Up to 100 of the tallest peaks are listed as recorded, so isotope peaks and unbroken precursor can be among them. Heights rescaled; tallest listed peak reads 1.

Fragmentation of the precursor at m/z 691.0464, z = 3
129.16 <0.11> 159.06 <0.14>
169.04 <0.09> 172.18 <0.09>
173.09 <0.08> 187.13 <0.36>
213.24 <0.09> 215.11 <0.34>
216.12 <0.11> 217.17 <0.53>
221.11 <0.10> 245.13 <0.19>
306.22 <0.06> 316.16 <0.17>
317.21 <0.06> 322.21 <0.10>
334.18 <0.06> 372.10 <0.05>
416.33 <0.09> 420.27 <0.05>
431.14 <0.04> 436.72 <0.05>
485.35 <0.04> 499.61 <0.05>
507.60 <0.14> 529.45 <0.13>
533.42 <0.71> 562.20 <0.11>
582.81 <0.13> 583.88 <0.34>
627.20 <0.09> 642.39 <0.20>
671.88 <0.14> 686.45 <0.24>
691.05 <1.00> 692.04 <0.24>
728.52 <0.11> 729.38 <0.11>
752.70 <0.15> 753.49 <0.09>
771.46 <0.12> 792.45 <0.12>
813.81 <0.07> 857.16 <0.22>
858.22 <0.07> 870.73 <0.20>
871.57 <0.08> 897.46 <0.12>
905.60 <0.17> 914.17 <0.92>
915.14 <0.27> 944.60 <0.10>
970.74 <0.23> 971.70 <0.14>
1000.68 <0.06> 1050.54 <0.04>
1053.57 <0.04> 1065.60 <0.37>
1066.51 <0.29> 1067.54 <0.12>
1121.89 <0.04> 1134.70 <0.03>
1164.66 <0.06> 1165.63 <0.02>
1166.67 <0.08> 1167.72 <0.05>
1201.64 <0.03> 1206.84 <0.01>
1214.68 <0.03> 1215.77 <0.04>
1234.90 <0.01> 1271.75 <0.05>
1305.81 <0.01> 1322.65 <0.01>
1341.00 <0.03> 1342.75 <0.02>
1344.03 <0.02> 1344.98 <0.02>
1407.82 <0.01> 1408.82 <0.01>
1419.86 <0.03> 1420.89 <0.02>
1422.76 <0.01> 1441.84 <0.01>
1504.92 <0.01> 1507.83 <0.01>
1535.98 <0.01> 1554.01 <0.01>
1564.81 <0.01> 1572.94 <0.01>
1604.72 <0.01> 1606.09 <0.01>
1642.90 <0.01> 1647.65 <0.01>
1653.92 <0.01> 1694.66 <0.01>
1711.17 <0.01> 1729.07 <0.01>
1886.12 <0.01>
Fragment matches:
a_2	217.17
b_2	245.13
y_5^2	322.21
y_3	416.33
y_4	529.45
y_5	642.39
y_11^2	671.88
y_12^2	728.52
b_6	729.38
y_6	771.46
y_13^2	792.45
y_14^2	857.16
y_7	870.73
y_7+i	871.57
y_15^2	914.17
b_8	944.60
y_16^2	970.74
b_10	1201.64
y_10	1214.68
y_11	1342.75
Peptide call: MLNEQLQSKEVELLQLR (confidence 0.99)
Modified residues: none
Theoretical neutral mass: 2070.1143 Da
Matched intensity: 32%
Cleavages seen: 13 of 16
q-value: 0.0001
Source protein: 5-azacytidine-induced protein 2 (Azi2, Q9QYP6)
Species: Mus musculus
Order not fixed by the main ion series: K9-E10, Q15-R17

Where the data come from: Organism of origin: Mus musculus. The sample: strain: Swiss; material: brain synaptic membrane fraction; time: postnatal day 15; extract: immunoprecipitation, on-bead tryptic digest. Protease for the digest: trypsin. These are HCD spectra acquired on Orbitrap Fusion Lumos. The fragment scans are low resolution (about ±0.5 m/z).